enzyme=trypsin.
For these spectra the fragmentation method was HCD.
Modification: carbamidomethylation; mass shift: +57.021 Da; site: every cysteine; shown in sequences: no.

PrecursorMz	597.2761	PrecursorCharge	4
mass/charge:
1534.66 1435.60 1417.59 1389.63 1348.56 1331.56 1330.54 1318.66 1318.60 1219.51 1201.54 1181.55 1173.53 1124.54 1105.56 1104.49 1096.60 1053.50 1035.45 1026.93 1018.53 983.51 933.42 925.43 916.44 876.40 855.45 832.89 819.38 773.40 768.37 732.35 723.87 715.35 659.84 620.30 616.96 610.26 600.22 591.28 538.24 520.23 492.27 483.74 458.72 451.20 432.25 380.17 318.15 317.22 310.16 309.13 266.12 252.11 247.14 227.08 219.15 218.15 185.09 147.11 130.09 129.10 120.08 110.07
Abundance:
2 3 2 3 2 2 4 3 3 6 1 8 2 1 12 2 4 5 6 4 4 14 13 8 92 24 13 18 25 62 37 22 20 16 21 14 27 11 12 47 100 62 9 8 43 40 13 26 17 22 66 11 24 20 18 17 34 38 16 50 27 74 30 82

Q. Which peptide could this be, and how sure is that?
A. GGHGAASPSEK(+226.08)GAHPSGGADDVAK - probable

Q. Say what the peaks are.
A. [(538.24, "b7"), (916.44, "y10"), (110.07, "H immonium"), (129.10, "y1-H2O"), (520.23, "b7-H2O"), (147.11, "y1"), (591.28, "y13(2+)"), (458.72, "y10(2+)"), (451.20, "b6"), (218.15, "y2"), (768.37, "y14(2+)"), (616.96, "y17(3+)"), (130.09, "y1-NH3"), (380.17, "b5"), (819.38, "y9"), (876.40, "y16(2+)"), (266.12, "int(HGA)"), (317.22, "y3"), (732.35, "y8"), (252.11, "b3"), (832.89, "y15(2+)"), (318.15, "b8(2+)"), (185.09, "int(SP)"), (620.30, "int(K(+226.08)GAH)"), (432.25, "y4"), (309.13, "b4"), (1181.55, "y13"), (1053.50, "y11"), (1026.93, "b21-NH3(2+)"), (1124.54, "y12")]

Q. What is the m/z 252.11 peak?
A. The peak at m/z 252.11 is b3: the first 3 residues (GGH), charge 1+.

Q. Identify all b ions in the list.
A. b3, b4, b5, b6, b7 and b8.

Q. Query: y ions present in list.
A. y1, y2, y3, y4, y8, y9, y10, y11, y12, y13, y14, y15, y16 and y17.